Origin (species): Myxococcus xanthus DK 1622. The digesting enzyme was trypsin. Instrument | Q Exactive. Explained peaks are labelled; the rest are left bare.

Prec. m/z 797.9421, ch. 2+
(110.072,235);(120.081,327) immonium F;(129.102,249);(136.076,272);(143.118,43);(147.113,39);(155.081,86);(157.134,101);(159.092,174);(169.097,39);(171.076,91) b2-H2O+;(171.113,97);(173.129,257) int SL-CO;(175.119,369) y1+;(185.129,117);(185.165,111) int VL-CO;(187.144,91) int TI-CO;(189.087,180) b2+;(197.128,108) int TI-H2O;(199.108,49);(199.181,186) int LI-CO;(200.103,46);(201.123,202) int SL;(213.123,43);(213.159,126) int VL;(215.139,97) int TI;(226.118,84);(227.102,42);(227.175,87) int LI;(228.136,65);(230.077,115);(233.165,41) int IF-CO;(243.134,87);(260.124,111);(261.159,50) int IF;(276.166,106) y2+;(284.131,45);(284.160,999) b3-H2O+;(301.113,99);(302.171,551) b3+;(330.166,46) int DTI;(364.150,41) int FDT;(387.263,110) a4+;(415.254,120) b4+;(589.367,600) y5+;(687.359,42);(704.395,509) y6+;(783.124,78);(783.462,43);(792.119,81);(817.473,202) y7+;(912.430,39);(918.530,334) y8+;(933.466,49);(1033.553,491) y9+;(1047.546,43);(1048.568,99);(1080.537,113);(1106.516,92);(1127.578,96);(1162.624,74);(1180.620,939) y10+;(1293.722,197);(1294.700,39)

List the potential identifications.
1. TSLIFDTIDTVLTR: firm, 99%

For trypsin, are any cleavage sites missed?
Count: 0.

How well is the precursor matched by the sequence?
The expected m/z is 797.9380, making the error +5.2 ppm.

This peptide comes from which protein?
Glu/Leu/Phe/Val dehydrogenase family protein (MXAN_1074, Q1DDD9), residues 308 to 321.